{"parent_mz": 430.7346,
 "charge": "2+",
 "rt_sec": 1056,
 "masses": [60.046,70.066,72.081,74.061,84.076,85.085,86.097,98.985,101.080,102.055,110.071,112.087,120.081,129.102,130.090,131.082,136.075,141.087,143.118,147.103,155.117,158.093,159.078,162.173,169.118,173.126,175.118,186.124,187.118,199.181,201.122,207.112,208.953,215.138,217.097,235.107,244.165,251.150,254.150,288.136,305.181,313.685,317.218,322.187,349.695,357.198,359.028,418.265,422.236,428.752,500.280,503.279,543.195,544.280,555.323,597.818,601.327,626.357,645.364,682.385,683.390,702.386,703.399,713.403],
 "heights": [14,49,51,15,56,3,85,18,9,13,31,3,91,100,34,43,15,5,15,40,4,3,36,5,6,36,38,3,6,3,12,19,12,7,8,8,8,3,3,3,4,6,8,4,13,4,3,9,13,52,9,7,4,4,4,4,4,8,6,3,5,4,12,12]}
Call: FSAHLASK (0.98)
Modified residues: none
Formula: C39H61N11O11
Precursor mass error: -0.6 ppm
Measured neutral mass: 859.455 Da
Residues whose order the peaks leave open: A6-K8
Interpreted peaks:
| m/z | ion |
|---|---|
| 86.097 | imm L/I |
| 110.071 | imm H |
| 120.081 | imm F |
| 129.102 | y1-H2O |
| 201.122 | y4-NH3^2 |
| 207.112 | a2 |
| 217.097 | b2-H2O |
| 235.107 | b2 |
| 288.136 | b3-H2O |
| 305.181 | y3 |
| 313.685 | y6^2 |
| 322.187 | internal-AHL |
| 357.198 | y7^2 |
| 418.265 | y4 |
| 555.323 | y5 |
| 626.357 | y6 |

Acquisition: The specimen is from Musa AAB Group. Fruit pulp proteomes of two plantain banana cultivars were followed from bunch emergence to maturity to study starch and sugar synthesis and breakdown. Five plants per cultivar were sampled repeatedly, one fruit per plant, at successive weeks after bunch emergence (6 to 12 weeks analysed by proteomics), combined with metabolite quantification and flux modelling. Conditions of this sample: material: fruit pulp; extract: phenol extraction, ammonium acetate precipitation, tryptic digest. Proteolytic enzyme: trypsin. MS instrument: Q Exactive.